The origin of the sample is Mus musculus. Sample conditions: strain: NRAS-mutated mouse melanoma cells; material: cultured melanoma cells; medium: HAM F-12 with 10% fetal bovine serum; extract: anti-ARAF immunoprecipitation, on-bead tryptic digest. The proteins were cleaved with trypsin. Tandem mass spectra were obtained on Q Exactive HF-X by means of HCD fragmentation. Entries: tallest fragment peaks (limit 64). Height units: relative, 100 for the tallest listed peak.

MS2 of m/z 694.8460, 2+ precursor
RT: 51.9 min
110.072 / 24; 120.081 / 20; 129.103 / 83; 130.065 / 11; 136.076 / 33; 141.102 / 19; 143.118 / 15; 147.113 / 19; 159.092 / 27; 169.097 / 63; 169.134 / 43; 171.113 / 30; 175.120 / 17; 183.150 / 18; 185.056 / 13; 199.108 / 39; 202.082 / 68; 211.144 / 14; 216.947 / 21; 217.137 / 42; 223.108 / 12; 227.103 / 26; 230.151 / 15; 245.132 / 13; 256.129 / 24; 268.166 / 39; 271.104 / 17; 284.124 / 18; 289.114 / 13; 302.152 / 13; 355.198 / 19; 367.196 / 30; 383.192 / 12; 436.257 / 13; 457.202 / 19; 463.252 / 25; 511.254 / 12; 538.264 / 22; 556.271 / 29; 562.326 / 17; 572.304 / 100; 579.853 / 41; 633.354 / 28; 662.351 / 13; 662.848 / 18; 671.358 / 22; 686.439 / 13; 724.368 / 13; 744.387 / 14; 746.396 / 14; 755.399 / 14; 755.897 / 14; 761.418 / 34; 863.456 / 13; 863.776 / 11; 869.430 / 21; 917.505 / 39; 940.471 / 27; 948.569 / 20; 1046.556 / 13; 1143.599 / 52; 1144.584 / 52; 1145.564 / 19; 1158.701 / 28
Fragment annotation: 147.113 y1 +K, 869.430 y8, 940.471 y9 +A, 1144.584 y11 +GF, 245.132 b2 +LM, 302.152 b3 +G, 129.103 y1-H2O, 383.192 y7-NH3++, 217.137 a2, 120.081 imm. F
First choice: LMGFASFDSTKGK
Posterior probability: 90%
Mods: none | Calculated mass: 1387.6806 Da | Source protein: U4/U6.U5 small nuclear ribonucleoprotein 27 kDa protein (Snrnp27, Q8K194) | Position in protein: 106-118 | Taxon: Mus musculus | Observed mass: 1387.677 Da | Residues whose order the peaks leave open: L1-M2, S6-G12